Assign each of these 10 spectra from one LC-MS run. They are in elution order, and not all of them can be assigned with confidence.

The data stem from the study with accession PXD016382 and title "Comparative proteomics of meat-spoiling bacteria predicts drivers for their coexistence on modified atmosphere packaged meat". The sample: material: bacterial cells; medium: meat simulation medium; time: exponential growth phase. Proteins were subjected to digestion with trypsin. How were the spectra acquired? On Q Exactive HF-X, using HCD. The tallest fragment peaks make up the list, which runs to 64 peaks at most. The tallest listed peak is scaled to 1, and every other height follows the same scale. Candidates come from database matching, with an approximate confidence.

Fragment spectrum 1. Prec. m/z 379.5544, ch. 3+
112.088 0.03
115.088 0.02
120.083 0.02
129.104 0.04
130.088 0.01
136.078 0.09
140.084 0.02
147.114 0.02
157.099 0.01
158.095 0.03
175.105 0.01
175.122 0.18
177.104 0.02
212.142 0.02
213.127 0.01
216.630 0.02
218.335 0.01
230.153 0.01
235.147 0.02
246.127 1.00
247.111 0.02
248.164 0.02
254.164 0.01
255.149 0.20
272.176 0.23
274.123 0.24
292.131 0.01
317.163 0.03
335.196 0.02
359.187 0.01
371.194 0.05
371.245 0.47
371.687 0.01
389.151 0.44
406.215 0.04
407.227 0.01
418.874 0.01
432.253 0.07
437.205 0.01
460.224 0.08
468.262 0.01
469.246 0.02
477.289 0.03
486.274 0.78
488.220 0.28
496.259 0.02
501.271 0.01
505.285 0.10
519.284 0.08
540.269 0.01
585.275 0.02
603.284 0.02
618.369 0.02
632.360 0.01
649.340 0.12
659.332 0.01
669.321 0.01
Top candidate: KGGYVISPSTK (90%)
Calculated mass: 1135.6237 Da; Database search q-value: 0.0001; Residues whose order the peaks leave open: K1-Y4
Peak identities: {"b5": 505.285, "imm. Y": 136.078, "y5": 519.284, "y4": 432.253, "y1-H2O": 129.104, "b4": 406.215, "a5": 477.289, "y10-NH3++": 496.259, "b6": 618.369, "y1": 147.114, "y3": 335.196, "y4++": 216.630, "y2": 248.164, "y5-H2O": 501.271, "y2-H2O": 230.153, "y1-NH3": 130.088}

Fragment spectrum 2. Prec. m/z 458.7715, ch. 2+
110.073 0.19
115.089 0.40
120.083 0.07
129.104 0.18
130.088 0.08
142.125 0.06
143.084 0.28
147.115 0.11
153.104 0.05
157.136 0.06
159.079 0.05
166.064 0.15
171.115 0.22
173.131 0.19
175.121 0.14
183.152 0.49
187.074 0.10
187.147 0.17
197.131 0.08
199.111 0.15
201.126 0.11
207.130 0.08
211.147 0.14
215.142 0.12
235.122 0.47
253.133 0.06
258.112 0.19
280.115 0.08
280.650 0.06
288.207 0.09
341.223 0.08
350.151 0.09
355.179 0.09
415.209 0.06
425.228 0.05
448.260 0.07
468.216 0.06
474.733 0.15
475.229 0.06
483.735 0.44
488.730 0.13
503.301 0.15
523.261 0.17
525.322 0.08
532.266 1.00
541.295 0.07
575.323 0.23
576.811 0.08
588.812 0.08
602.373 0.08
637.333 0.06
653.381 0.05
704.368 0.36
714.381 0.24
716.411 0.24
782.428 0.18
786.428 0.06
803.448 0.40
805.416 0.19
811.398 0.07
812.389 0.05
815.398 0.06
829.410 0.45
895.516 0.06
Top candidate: ISNVNTLR (90%)
Calculated mass: 915.5138 Da; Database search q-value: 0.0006; Residues whose order the peaks leave open: N5-T6
Peak identities: {"y7": 803.448, "y6": 716.411, "a2": 173.131, "y4": 503.301, "y1": 175.121, "b2": 201.126, "y2": 288.207, "y5": 602.373, "y7-NH3": 786.428}

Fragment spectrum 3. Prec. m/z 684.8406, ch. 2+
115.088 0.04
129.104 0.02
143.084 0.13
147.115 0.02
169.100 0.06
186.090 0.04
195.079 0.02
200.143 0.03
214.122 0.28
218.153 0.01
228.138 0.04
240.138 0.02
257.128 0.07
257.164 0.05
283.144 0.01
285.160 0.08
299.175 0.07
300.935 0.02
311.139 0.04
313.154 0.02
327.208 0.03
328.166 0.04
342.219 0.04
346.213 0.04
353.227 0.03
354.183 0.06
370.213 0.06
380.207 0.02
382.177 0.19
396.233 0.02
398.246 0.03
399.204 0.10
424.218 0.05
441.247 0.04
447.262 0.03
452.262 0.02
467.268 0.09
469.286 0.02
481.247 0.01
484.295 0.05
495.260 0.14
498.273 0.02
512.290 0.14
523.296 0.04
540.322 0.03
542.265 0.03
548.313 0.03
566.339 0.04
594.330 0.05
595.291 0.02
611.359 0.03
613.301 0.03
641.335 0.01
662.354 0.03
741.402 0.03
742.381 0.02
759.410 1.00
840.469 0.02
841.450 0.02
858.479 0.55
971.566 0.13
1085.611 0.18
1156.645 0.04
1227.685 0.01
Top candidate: TPSQNAQAYFNK (60%)
Peak identities: {"y9++": 542.265, "y1": 147.115, "y1-H2O": 129.104}

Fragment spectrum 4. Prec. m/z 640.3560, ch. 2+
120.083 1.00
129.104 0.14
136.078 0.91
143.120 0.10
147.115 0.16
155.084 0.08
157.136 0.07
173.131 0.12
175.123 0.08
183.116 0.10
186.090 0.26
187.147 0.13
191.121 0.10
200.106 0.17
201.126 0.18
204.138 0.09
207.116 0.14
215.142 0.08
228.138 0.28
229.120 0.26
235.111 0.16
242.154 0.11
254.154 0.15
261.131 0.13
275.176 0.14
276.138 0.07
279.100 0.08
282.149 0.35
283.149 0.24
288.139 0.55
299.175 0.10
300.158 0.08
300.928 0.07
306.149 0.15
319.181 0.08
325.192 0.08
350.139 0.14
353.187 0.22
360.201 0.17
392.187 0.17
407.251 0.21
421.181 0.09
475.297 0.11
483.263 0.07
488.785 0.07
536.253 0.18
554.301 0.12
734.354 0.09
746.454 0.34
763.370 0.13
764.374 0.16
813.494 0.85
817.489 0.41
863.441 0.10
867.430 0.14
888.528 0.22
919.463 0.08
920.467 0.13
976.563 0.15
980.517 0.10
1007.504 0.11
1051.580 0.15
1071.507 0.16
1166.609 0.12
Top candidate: IDYAAGTISIAGK (99%)
Calculated mass: 1278.6820 Da; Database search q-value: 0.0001; Residues whose order the peaks leave open: G6-I8, S9-I10
Peak identities: {"imm. Y": 136.078, "y9": 817.489, "y8": 746.454, "b2": 229.120, "y10": 888.528, "a2": 201.126, "int. AAG": 200.106, "b3": 392.187, "y1": 147.115, "int. YAA": 306.149, "y11": 1051.580, "int. DYA": 350.139, "y1-H2O": 129.104, "y3": 275.176, "y12": 1166.609, "y5": 475.297, "int. IAG": 242.154, "y2": 204.138, "int. DYAA": 421.181}

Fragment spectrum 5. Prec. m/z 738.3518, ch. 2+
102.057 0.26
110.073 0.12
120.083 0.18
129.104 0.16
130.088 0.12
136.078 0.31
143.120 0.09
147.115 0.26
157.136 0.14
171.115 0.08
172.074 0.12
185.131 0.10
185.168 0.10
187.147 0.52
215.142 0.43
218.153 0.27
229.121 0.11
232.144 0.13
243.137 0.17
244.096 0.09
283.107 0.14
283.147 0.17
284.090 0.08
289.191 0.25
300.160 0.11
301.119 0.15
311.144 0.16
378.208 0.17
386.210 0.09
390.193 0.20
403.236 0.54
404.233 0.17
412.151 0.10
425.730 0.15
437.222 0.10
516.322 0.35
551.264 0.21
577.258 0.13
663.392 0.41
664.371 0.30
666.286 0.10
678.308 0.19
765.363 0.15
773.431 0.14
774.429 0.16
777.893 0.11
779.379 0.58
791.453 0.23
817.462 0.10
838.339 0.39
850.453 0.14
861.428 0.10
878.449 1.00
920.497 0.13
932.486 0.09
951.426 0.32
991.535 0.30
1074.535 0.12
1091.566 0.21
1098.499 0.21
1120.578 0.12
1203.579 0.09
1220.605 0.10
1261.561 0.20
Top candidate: TIYFLC(cam)TGNAC(cam)R (99%)
Calculated mass: 1474.6697 Da; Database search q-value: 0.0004; Residues whose order the peaks leave open: T1-I2, G8-R12
Peak identities: {"a2": 187.147, "b2": 215.142, "y7": 838.339, "y8": 951.426, "imm. Y": 136.078, "y9": 1098.499, "y10": 1261.561, "y6": 678.308, "imm. F": 120.083, "b3": 378.208, "y5": 577.258}
Probably mixed in: LGEHNIDVLEGNEQFINAAK [z=3] - y1 147.115, b2 171.115, y2 218.153, y3 289.191, b3 300.160, y4 403.236, b4 437.222, y5 516.322, b5 551.264, y6 663.392, b7 779.379, y7 791.453, b8 878.449, y8 920.497, b9 991.535, y10 1091.566, b10 1120.578, y11 1220.605

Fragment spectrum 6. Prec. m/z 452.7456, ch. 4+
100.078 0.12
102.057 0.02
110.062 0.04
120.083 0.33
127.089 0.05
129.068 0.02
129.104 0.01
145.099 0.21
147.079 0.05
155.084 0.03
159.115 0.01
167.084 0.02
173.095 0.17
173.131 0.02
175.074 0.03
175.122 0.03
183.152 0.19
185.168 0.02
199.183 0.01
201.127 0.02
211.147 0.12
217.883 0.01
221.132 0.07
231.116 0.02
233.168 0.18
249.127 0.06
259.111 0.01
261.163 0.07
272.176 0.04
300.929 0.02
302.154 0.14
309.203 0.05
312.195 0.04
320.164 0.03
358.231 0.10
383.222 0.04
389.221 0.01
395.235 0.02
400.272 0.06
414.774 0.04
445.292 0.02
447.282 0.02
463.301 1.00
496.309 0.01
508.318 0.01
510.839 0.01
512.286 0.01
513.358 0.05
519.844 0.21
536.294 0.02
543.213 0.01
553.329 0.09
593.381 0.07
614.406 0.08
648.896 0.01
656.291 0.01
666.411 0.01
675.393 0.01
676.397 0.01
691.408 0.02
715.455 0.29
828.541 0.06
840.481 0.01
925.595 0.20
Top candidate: SSVDSHELLSSLGLAHR (90%)
Calculated mass: 1806.9224 Da; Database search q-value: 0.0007; Residues whose order the peaks leave open: V3-L9, A15-H16
Peak identities: {"y5": 553.329, "a2": 147.079, "y3": 383.222, "b2": 175.074, "y1": 175.122, "imm. E": 102.057, "y4": 496.309, "y8": 840.481, "y6": 666.411}
Probably mixed in: ATFLPLTTIKPR [z=3] - b2 173.095, y2 272.176, b3 320.164, y3 400.272, y4 513.358, y5 614.406, y6 715.455, y7 828.541, y8 925.595

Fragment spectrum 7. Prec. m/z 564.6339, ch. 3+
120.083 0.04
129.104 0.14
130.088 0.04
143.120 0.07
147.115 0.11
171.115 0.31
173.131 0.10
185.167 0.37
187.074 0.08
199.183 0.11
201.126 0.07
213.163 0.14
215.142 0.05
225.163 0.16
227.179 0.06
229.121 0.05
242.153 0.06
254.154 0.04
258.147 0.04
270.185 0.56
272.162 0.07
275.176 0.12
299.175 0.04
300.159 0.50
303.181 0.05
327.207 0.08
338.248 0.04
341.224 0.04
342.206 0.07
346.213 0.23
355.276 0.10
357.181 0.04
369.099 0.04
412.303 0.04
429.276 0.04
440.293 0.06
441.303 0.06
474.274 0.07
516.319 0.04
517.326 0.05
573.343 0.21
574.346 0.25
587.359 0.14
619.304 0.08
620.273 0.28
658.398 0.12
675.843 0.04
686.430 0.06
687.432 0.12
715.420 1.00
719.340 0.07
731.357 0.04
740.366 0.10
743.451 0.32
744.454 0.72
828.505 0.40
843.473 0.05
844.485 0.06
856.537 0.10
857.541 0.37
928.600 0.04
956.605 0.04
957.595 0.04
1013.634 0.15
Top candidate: LVEIAGDFKVPMGC(cam)R (90%)
Calculated mass: 1690.8535 Da; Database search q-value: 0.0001; Residues whose order the peaks leave open: L1-V2, A5-K9, P11-R15
Peak identities: {"a2": 185.167, "y5": 620.273, "b2": 213.163, "y13++": 740.366, "y11++": 619.304, "y6": 719.340, "b3": 342.206, "y12++": 675.843, "imm. F": 120.083, "y13-H2O++": 731.357}
Probably mixed in: IGVIGLGGIAQK [z=2] - y1 147.115, b2 171.115, b3 270.185, y2 275.176, y3 346.213, b5 440.293, y5 516.319, y6 573.343, y7 686.430, y8 743.451, y9 856.537

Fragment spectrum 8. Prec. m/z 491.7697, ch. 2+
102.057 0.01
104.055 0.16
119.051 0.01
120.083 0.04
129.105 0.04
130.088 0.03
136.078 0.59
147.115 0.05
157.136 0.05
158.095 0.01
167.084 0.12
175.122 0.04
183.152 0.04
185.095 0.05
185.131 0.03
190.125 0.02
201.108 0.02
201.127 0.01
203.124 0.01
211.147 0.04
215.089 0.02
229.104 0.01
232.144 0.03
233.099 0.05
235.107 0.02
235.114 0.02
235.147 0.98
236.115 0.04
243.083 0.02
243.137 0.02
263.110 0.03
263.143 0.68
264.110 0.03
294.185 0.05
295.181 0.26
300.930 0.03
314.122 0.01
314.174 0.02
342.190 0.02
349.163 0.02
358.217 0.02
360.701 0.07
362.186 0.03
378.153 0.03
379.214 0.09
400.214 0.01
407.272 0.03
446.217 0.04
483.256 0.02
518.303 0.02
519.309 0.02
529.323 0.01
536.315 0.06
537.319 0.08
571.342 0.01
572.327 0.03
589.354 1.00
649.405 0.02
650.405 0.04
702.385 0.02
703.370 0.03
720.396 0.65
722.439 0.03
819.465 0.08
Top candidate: YVMPLFGR (99%)
Calculated mass: 981.5106 Da; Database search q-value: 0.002; Residues whose order the peaks leave open: P4-L5
Peak identities: {"y5": 589.354, "a2": 235.147, "b2": 263.143, "y6": 720.396, "imm. Y": 136.078, "y5++": 295.181, "imm. M": 104.055, "y3": 379.214, "y7": 819.465, "y6++": 360.701, "int. PL-CO": 183.152, "imm. F": 120.083, "y1": 175.122, "int. PL": 211.147, "y5-NH3": 572.327, "y6-NH3": 703.370, "y3-NH3": 362.186, "y2": 232.144, "int. MPL": 342.190, "prec-NH3++": 483.256, "int. MP-CO": 201.108, "int. PLF": 358.217, "int. MP": 229.104, "y1-NH3": 158.095}

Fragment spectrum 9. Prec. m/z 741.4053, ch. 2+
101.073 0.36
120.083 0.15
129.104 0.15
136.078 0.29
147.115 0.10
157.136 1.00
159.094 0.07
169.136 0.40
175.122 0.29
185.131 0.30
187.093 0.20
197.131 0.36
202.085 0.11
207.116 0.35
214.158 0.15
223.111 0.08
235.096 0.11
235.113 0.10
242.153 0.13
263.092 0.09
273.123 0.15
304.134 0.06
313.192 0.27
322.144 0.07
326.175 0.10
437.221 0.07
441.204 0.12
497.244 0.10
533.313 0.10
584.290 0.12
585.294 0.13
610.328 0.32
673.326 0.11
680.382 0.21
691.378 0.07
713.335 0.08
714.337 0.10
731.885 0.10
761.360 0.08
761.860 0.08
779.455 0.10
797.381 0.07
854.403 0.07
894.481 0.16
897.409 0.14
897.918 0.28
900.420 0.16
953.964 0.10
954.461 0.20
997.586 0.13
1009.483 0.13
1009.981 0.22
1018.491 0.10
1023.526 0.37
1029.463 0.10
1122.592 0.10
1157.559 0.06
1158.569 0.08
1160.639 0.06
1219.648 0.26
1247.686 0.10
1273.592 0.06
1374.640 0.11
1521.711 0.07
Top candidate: AYSYTQTFFLIK (90%)
Calculated mass: 1480.7602 Da; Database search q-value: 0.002; Residues whose order the peaks leave open: A1-Y2, T5-I11
Peak identities: {"imm. Q": 101.073, "a2": 207.116, "imm. Y": 136.078, "imm. F": 120.083, "y1-H2O": 129.104, "y8": 997.586, "y10": 1247.686, "b2": 235.113, "y1": 147.115, "b3": 322.144, "b3-H2O": 304.134}

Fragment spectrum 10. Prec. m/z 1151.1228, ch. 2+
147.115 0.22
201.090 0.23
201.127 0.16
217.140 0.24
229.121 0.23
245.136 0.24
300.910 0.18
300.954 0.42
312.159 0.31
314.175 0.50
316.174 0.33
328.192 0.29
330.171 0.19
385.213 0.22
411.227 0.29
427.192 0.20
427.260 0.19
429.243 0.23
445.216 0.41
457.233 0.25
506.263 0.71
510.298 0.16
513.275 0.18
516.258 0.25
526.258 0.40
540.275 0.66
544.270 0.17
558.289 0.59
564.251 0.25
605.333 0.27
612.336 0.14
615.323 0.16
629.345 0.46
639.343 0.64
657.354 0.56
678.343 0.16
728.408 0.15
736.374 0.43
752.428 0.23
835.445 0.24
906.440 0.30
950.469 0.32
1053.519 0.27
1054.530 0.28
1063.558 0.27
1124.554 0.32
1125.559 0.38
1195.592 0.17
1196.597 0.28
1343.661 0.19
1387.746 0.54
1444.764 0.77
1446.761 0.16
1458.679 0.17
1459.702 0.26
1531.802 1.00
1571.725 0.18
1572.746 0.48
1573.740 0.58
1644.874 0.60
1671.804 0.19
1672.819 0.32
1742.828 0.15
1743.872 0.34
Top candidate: LDVETVISGPNLLDVMVGNSTK (99%)
Calculated mass: 2300.1934 Da; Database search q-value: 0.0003; Residues whose order the peaks leave open: L1-D2, P10-L12, G18-T21
Peak identities: {"y15": 1531.802, "y14": 1444.764, "y5": 506.263, "b5-H2O": 540.275, "b6-H2O": 639.343, "y16": 1644.874, "b5": 558.289, "b6": 657.354, "y13": 1387.746, "y7": 736.374, "y9": 950.469, "int. VET-H2O": 312.159, "b3": 328.192, "y6": 605.333, "y10": 1063.558, "b4": 457.233, "y8": 835.445, "b7-H2O": 752.428, "b2": 229.121, "a4": 429.243, "y1": 147.115, "int. VET": 330.171, "a2": 201.127}
Probably mixed in: MLAELAVNDFAAFTQLC(cam)DAAK [z=2] - b2 245.136, b3 316.174, b4 445.216, y5 564.251, b7 728.408, y8 906.440, y9 1053.519, y10 1124.554, y11 1195.592